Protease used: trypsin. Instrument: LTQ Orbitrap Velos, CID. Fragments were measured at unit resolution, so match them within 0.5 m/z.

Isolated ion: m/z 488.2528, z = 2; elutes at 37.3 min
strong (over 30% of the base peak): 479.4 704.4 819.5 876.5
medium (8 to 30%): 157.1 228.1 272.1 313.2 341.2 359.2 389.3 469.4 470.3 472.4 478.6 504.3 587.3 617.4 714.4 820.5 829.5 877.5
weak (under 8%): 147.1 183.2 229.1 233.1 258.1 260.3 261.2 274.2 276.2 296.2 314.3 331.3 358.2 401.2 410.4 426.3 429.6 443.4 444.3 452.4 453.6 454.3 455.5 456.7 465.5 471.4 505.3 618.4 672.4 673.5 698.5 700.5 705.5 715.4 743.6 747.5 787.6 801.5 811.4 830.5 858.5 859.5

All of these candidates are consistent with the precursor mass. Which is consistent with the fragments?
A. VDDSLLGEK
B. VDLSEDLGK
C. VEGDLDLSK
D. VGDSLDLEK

The answer is VGDSLDLEK, option D.

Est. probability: 99%
Fragment assignments:
- 147.1: y1
- 276.2: y2
- 389.3: y3
- 504.3: y4
- 617.4: y5
- 704.4: y6
- 819.5: y7
- 876.5: y8
- 157.1: b2
- 272.1: b3
- 359.2: b4
- 472.4: b5
- 587.3: b6
- 700.5: b7
- 829.5: b8
- 858.5: y8-18
- 341.2: b4-18
- 454.3: b5-18
- 811.4: b8-18
- 444.3: a5
- 672.4: a7
- 479.4: prec-18^2+
- 505.3: y4 isotope
- 618.4: y5 isotope
- 705.5: y6 isotope
- 820.5: y7 isotope
- 830.5: b8 isotope
- 877.5: y8 isotope